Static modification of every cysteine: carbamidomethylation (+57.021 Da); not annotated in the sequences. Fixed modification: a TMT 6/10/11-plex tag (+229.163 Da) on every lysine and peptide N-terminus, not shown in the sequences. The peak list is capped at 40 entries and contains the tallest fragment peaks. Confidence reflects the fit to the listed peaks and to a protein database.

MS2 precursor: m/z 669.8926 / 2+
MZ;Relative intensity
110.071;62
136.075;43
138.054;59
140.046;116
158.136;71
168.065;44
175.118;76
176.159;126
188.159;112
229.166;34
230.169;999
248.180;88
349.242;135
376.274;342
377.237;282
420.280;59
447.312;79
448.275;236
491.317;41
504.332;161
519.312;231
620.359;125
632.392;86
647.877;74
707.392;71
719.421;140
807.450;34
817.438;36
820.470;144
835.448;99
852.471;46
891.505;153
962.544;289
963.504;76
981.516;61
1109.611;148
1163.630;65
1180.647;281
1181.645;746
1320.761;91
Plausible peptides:
1. FAATSQQK, 99%
Formula: C54[13C]8H101N13[15N]2O17
Matched intensity: 61%
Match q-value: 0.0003
Protein: Golgi pH regulator (NEMVEDRAFT_v1g192049, A7SPG4)
Species: Nematostella vectensis
Fragment assignments: cleaved tag 230.169, a1 349.242, y1 376.274, b1 377.237, a2 420.280, b2 448.275, a3 491.317, y2 504.332, b3 519.312, b4 620.359, y3 632.392, b5 707.392, y4 719.421, a6 807.450, b6-H2O 817.438, y5 820.470, b6 835.448, y6 891.505, y7 962.544, b7 963.504

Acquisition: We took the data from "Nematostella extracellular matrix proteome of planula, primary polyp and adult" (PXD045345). This sample is of Nematostella vectensis origin. The sample: material: decellularized mesoglea (extracellular matrix). Proteolysis was carried out with trypsin. Run on Q Exactive.